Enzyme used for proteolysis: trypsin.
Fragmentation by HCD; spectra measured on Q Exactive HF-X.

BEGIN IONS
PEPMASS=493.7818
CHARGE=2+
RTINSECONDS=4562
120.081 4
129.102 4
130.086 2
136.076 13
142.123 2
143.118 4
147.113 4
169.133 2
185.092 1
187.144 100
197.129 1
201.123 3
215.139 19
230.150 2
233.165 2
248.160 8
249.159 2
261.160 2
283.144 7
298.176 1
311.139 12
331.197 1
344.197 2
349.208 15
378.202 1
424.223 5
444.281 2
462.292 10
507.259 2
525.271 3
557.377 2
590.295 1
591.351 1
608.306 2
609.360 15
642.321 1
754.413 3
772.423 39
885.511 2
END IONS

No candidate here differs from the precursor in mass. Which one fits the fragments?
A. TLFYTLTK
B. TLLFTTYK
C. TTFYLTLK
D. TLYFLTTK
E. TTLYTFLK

Candidate D: TLYFLTTK. Matching the b and y ions to the spectrum gives 7 for A, 4 for B, 2 for C, 10 for D and 2 for E.

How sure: very strong
Fragment ions: imm(F) (120.081), y1-H2O (129.102), y1-NH3 (130.086), imm(Y) (136.076), y1 (147.113), a2 (187.144), b2-H2O (197.129), b2 (215.139), y2-H2O (230.150), int(FL-CO) (233.165), y2 (248.160), int(FL) (261.160), int(YF-CO) (283.144), int(YF) (311.139), y3-H2O (331.197), y3 (349.208), b3 (378.202), int(LYF) (424.223), y4-H2O (444.281), y4 (462.292), b4-H2O (507.259), b4 (525.271), y5-H2O (591.351), y5 (609.360), y6-H2O (754.413), y6 (772.423), y7 (885.511)